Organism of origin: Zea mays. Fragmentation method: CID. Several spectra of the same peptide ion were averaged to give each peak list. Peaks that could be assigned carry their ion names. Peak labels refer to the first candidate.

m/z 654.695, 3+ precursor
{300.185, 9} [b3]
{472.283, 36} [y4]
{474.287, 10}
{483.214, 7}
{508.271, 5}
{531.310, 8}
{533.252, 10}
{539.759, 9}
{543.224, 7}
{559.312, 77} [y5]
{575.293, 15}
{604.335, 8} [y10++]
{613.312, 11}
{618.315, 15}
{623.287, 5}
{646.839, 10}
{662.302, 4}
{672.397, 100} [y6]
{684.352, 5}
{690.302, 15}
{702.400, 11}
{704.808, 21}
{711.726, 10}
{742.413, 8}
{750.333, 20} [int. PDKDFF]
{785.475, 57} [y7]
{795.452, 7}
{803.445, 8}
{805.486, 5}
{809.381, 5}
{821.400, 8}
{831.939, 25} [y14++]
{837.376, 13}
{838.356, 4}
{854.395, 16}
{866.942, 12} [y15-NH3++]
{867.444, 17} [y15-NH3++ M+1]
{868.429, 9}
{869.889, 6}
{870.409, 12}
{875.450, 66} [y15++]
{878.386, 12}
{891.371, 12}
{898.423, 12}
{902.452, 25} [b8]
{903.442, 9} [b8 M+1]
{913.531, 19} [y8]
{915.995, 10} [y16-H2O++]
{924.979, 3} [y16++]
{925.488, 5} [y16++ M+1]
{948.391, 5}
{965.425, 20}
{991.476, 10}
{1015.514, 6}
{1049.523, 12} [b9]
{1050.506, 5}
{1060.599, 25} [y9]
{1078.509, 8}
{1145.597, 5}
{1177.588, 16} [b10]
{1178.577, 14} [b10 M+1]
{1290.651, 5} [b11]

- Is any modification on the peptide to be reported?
  None.

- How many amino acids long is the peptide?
  Peptide length = 17 residues.

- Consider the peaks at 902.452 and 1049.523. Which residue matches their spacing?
  Delta = 147.071; match: phenylalanine (F) (residue mass 147.068).

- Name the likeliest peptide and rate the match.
  1. IVSPDKDFFQILSPSLR | confident, 99%

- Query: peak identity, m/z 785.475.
  At m/z 785.475 the ion is y7, which denotes the last 7 residues (ILSPSLR), charge 1+.

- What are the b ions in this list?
  b3, b8, b9, b10 and b11.